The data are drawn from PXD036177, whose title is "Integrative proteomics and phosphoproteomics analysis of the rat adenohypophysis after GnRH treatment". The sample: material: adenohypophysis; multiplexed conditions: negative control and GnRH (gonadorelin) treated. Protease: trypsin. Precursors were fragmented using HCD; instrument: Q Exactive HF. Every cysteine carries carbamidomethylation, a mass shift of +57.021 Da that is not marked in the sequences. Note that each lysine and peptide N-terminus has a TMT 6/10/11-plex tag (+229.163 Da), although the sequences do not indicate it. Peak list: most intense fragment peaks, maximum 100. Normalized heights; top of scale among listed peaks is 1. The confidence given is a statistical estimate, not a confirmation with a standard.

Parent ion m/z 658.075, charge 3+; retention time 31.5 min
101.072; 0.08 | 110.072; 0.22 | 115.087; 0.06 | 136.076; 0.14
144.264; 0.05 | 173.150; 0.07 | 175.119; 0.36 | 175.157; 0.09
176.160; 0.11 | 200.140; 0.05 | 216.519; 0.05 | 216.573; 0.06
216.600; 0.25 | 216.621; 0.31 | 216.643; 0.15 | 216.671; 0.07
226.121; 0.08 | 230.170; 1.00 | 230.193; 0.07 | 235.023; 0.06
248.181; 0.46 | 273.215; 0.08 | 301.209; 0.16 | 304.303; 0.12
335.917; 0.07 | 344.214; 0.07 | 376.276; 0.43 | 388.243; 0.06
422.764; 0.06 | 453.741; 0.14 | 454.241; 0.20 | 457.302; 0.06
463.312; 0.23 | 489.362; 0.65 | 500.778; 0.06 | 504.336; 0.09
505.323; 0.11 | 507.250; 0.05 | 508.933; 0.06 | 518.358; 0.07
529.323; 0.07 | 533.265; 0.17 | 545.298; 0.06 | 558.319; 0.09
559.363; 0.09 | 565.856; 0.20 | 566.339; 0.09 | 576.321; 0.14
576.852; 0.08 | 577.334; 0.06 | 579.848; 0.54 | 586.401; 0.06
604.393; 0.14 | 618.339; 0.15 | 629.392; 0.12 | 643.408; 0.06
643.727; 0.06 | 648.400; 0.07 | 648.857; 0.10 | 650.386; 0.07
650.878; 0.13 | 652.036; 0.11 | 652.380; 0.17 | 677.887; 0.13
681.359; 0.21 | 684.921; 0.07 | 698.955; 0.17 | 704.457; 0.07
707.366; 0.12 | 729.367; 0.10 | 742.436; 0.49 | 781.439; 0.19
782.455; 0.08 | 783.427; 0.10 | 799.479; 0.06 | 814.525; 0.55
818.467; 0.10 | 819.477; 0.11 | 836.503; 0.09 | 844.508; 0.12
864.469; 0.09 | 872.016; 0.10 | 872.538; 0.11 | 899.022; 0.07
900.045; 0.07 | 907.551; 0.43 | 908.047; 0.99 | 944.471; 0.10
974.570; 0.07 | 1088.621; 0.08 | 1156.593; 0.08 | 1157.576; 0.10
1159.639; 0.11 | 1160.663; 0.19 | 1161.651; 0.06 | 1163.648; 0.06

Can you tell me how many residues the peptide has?
It contains 12 residues.

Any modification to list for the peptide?
No reportable modification.

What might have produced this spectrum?
ASTSPQKPLDLK (confident)

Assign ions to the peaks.
cleaved tag 230.170; y2 489.362; y5 814.525; b7(2+) 579.848; b10(2+) 742.436; y1 376.276; y8(2+) 698.955; b1 301.209; b4 576.321; y3 604.393; b6-H2O 783.427; b4-H2O 558.319; y11(2+) 836.503; imm. Q 101.072; a1 273.215; b9(2+) 684.921; y6(2+) 586.401; b2 388.243

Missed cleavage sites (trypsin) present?
None present.

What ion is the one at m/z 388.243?
Peak at m/z 388.243, assigned b2: the first 2 residues (AS), charge 1+.

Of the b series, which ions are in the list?
b1, b2, b4, b7, b9 and b10.

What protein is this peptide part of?
Nuclear receptor co-repressor 2 (Ncor2, A0A0G2JU91), residues 957 to 968.